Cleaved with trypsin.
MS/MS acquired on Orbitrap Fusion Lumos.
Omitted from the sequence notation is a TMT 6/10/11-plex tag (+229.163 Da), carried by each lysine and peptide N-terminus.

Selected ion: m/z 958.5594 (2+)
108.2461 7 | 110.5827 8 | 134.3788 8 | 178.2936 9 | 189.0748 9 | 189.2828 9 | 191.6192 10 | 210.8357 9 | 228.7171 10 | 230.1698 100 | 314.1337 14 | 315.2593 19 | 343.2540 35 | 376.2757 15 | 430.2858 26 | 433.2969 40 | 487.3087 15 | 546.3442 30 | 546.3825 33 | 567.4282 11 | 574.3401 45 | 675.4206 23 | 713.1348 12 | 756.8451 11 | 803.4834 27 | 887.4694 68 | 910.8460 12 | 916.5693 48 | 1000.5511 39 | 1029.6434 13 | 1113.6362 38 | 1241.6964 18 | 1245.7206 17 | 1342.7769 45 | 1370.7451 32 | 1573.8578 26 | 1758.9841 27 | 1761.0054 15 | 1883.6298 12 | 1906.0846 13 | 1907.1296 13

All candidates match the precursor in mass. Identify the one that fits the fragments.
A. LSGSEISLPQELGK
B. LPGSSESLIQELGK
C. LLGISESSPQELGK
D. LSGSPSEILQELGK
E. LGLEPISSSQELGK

LSGSPSEILQELGK, listed as D.

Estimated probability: 99%
What each peak is:
230.1698 whole tag
887.4694 b7
916.5693 y6
1342.7769 y10
574.3401 b4
433.2969 y2
1000.5511 b8
1113.6362 b9
343.2540 b1
546.3825 y3
1370.7451 b11
546.3442 a4
803.4834 y5
1573.8578 y13
430.2858 b2
675.4206 y4
315.2593 a1
1241.6964 b10
1245.7206 y9
376.2757 y1
487.3087 b3
314.1337 PSE internal
1029.6434 y7